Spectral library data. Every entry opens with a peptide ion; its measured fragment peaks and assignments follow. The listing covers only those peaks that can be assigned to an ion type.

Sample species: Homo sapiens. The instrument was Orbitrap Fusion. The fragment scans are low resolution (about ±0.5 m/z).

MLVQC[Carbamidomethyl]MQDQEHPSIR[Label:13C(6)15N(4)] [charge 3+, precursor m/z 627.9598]
185.1(265) y1,
217.1(999) a2,
245.1(534) b2,
298.1(65) y2,
344.2(63) b3,
385.3(80) y3,
464.3(81) y4-H2O,
482.3(861) y4,
483.2(118) y4+i,
496.2(42) y8(2+),
551.7(131) y9-NH3(2+) or y9-H2O(2+),
560.4(68) y9(2+),
601.3(53) y5-H2O,
619.3(332) y5,
620.3(91) y5+i,
705.9(164) y11(2+),
748.3(147) y6,
761.0(270) y12-H2O(2+),
819.5(53) y13(2+),
859.4(56) y7-NH3,
876.4(170) y7,
877.4(55) y7+i,
991.4(236) y8,
992.4(118) y8+i,
1119.5(164) y9,
1120.5(118) y9+i,
1250.5(103) y10,
1251.4(85) y10+i,
1410.5(78) y11,
1411.5(54) y11+i
ID confidence: almost certain

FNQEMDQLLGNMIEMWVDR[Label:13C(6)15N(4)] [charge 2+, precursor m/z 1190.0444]
185.1(305) y1,
262.1(119) b2,
300.2(159) y2,
372.2(129) b3-H2O,
390.1(140) b3,
399.2(179) y3,
400.2(45) y3+i,
502.2(88) b4-NH3,
519.2(137) b4,
585.3(258) y4,
586.3(67) y4+i,
650.3(54) b5,
716.3(259) y5,
717.4(89) y5+i,
747.3(63) b6-H2O,
748.3(64) b6-NH3,
765.3(51) b6,
845.4(303) y6,
846.4(136) y6+i,
958.5(146) y7,
959.5(91) y7+i,
989.4(66) b8-NH3,
1006.4(61) b8,
1089.5(158) y8,
1090.5(100) y8+i,
1203.5(180) y9,
1204.5(109) y9+i,
1243.5(67) y10-NH3,
1260.5(999) y10,
1261.5(692) y10+i,
1356.5(47) y11-NH3,
1373.6(614) y11,
1374.6(459) y11+i,
1486.7(224) y12,
1487.6(224) y12+i,
1597.7(81) y13-NH3,
1598.7(56) y13-NH3+i,
1614.7(100) y13,
1615.7(124) y13+i,
1729.7(148) y14,
1730.8(144) y14+i
ID confidence: almost certain

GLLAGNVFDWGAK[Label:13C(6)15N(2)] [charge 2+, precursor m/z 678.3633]
120.1(614) imm F,
137.1(871) y1-H2O,
143.1(758) a2,
155.1(444) y1,
159.0(275) imm W,
171.0(508) b2,
283.2(352) y3,
284.1(625) b3,
355.1(218) b4,
412.1(283) b5,
469.2(832) y4,
508.2(204) b6-H2O,
526.2(999) b6,
527.2(405) b6+i,
731.3(643) y6,
732.3(215) y6+i,
830.4(353) y7,
1001.5(913) y9,
1072.5(700) y10
ID confidence: almost certain